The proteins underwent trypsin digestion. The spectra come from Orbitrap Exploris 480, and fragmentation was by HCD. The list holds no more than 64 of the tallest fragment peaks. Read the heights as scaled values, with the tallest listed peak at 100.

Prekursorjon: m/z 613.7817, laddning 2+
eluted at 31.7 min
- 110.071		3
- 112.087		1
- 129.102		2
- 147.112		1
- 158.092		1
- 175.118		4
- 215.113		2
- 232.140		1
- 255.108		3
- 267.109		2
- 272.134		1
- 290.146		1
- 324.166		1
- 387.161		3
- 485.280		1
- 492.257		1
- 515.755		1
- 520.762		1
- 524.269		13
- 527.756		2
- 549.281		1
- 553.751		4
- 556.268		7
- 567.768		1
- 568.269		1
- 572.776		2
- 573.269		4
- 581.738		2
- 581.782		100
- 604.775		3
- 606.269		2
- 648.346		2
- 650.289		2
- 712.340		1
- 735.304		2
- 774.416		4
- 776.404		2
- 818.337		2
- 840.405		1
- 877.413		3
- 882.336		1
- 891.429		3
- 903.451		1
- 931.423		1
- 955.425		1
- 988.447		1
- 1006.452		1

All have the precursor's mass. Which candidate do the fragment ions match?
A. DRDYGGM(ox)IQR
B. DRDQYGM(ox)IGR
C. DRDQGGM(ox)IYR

B: DRDQYGM(ox)IGR.

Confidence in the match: 0.99
Ion assignments: imm(R-NH3) at 112.087, y1-NH3 at 158.092, y1 at 175.118, y2-NH3 at 215.113, y2 at 232.140, b2-NH3 at 255.108, b2 at 272.134, b3 at 387.161, y5-CH4SO at 485.280, y4 at 492.257, y9-CH4SO++ at 524.269, y5 at 549.281, y9++ at 556.268, parent-CH4SO++ at 581.782, parent-H2O++ at 604.775, y6-CH4SO at 648.346, y6 at 712.340, b6 at 735.304, y7-CH4SO at 776.404, b7-CH4SO at 818.337, y7 at 840.405, b7 at 882.336, y8-CH4SO at 891.429, b8-CH4SO at 931.423, y8 at 955.425, b9-CH4SO at 988.447